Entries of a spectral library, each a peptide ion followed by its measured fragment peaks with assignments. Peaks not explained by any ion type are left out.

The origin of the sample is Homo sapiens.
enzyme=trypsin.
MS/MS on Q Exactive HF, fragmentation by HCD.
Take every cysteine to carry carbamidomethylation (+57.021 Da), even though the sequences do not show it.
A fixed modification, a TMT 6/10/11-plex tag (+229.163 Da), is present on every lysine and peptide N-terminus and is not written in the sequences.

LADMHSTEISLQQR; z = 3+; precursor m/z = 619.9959
110.0716   100 <imm H>
158.0924   4 <y1-NH3>
173.1285   2 <IS-CO internal>
175.1190   11 <y1>
201.1233   2 <IS internal>
225.0982   4 <HS internal>
230.1702   32 <cleaved tag>
269.1067   6 <MH internal>
286.1509   4 <y2-NH3>
303.1774   2 <y2>
315.2586   4 <a1>
343.2532   7 <b1>
399.2125   4 <b5²⁺>
414.2094   2 <y3-NH3>
414.2912   5 <b2>
431.2356   2 <y3>
433.7232   4 <b6-H2O²⁺>
442.7282   3 <b6²⁺>
484.2472   3 <b7-H2O²⁺>
529.3184   76 <b3>
544.3201   3 <y4>
548.7687   2 <b8-H2O²⁺>
631.3522   12 <y5>
660.3589   33 <b4>
744.4361   9 <y6>
855.4692   2 <y7-H2O>
873.4786   6 <y7>
974.5268   9 <y8>
1061.5586   13 <y9>
Reliability: 99%

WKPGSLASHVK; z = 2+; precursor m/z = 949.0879
110.0716   13 <imm H>
230.1702   100 <cleaved tag>
376.2756   33 <y1>
388.2553   8 <a1>
416.2496   15 <b1>
475.3443   21 <y2>
612.4023   8 <y3>
643.3865   8 <b8²⁺>
699.4332   9 <y4>
702.9111   3 <b9-H2O²⁺>
745.5118   15 <a2>
770.4725   5 <y5>
773.5072   28 <b2>
970.5904   4 <y7>
1014.6166   3 <b5>
1124.6619   22 <y9>
1127.6973   3 <b6>
1198.7340   3 <b7>
1285.7723   3 <b8>
1422.8287   4 <b9>
1481.9132   2 <y10>
Reliability: 99%